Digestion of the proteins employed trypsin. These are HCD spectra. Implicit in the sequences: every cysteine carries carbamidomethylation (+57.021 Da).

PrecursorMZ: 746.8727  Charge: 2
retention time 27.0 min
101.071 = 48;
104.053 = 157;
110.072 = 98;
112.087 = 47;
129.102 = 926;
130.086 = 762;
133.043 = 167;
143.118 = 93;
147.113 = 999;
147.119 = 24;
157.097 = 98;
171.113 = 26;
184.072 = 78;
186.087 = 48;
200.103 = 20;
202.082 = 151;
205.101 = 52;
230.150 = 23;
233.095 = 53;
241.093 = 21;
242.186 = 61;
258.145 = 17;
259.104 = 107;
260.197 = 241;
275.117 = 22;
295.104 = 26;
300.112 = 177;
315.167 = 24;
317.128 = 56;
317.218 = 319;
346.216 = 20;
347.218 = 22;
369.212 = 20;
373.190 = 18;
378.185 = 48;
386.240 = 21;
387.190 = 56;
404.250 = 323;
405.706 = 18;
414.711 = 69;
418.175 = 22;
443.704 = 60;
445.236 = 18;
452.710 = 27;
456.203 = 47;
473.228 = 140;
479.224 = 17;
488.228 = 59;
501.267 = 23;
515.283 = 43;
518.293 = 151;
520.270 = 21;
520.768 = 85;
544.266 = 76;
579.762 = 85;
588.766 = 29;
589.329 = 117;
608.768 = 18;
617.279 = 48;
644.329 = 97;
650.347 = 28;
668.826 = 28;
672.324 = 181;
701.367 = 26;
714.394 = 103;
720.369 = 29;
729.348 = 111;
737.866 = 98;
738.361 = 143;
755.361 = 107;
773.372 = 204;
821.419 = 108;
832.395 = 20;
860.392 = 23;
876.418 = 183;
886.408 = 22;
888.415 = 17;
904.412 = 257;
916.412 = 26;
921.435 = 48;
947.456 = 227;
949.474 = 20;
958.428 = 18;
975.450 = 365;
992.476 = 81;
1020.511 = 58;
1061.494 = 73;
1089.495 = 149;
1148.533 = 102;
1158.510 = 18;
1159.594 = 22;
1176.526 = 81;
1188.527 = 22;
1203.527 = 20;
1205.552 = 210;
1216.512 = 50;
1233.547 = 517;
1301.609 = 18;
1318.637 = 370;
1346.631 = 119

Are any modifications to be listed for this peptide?
No, none to report.

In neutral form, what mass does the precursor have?
Taking the proton mass 1.00728 off the m/z and then multiplying by 2 gives 1491.731 Da.

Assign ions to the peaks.
147.113 y(1)+ +K | 260.197 y(2)+ +I | 317.218 y(3)+ +G | 404.250 y(4)+ +S | 518.293 y(5)+ +N | 589.329 y(6)+ +A | 720.369 y(7)+ +M | 821.419 y(8)+ +T | 949.474 y(9)+ +Q | 1020.511 y(10)+ +A | 668.826 y(12)++ +CR | 157.097 b(2)+ +GV | 317.128 b(3)+ +C | 473.228 b(4)+ +R | 544.266 b(5)+ +A | 672.324 b(6)+ +Q | 773.372 b(7)+ +T | 387.190 b(7)++ | 904.412 b(8)+ +M | 452.710 b(8)++ | 975.450 b(9)+ +A | 488.228 b(9)++ | 1089.495 b(10)+ +N | 1176.526 b(11)+ +S | 588.766 b(11)++ | 1233.547 b(12)+ +G | 617.279 b(12)++ | 1346.631 b(13)+ +I | 130.086 y(1)-NH3+ | 242.186 y(2)-H2O+ | 386.240 y(4)-H2O+ | 501.267 y(5)-NH3+ | 1159.594 y(11)-NH3+ | 1318.637 y(12)-H2O+ | 456.203 b(4)-NH3+ | 755.361 b(7)-H2O+ | 378.185 b(7)-H2O++ | 886.408 b(8)-H2O+ | 443.704 b(8)-H2O++ | 958.428 b(9)-NH3+ | 479.224 b(9)-H2O++ | 1158.510 b(11)-H2O+ | 579.762 b(11)-H2O++ | 1216.512 b(12)-NH3+ | 608.768 b(12)-NH3++ | 129.102 a(2)+ | 445.236 a(4)+ | 644.329 a(6)+ | 876.418 a(8)+ | 947.456 a(9)+ | 1061.494 a(10)+ | 1148.533 a(11)+ | 1205.552 a(12)+ | 737.866 precursor-H2O++ | 738.361 precursor-NH3++ | 143.118 internal GI-CO | 171.113 internal GI | 184.072 internal NS-H2O | 186.087 internal AN | 200.103 internal AQ | 202.082 internal NS | 205.101 internal TM-CO | 233.095 internal TM | 241.093 internal NSG-H2O | 258.145 internal SGI | 259.104 internal NSG | 418.175 internal TMAN | 101.071 imm. Q | 104.053 imm. M | 112.087 imm. R-NH3 | 133.043 imm. C(cam)

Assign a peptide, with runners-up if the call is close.
GVCRAQTMANSGIK
Confidence in the match: very strong, 99%